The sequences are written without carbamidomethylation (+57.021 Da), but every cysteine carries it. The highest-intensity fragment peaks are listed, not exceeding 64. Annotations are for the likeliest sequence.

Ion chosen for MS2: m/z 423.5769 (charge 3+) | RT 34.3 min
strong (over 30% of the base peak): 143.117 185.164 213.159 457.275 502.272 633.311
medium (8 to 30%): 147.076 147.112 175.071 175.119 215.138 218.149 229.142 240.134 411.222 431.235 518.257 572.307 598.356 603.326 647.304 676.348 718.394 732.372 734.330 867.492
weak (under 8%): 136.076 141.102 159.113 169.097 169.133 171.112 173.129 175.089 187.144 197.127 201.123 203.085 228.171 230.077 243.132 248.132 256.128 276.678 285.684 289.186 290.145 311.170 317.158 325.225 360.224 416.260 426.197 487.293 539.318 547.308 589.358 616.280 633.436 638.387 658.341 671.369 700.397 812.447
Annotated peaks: 147.112 y1+ +K | 218.149 y2+ +A | 289.186 y3+ +A | 360.224 y4+ +A | 457.275 y5+ +P | 229.142 y5++ | 572.307 y6+ +D | 671.369 y7+ +V | 867.492 y9+ +PV | 175.071 b2+ +SS | 598.356 b6+ | 812.447 b8+ +VD | 201.123 y2-NH3+ | 539.318 y11-NH3++ | 256.128 b3-H2O+ | 147.076 a2+ | 240.134 internal PAA | 311.170 internal PAAA | 325.225 internal VKP | 411.222 internal PVVD
Suggested sequence: SSVKPVVDPAAAK
Reliability: high
PTMs: none | Chemical formula: C56H97N15O18 | Calculated mass: 1267.7136 Da | Mass error: -3.7 ppm | Explained intensity: 32% | Bond coverage: 9 of 12 | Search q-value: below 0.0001 | Observed mass: 1267.709 Da | Residues the ladder does not order: V3-K4, P5-V6

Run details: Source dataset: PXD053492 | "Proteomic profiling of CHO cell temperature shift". Organism of origin: Cricetulus griseus. Conditions of this sample: strain: CHO-K1 (monoclonal antibody producing); material: cells; medium: SFM-II; treatment: temperature shift to 31 °C. Proteolysis was carried out with trypsin. Instrument and fragmentation method: Orbitrap Eclipse, HCD.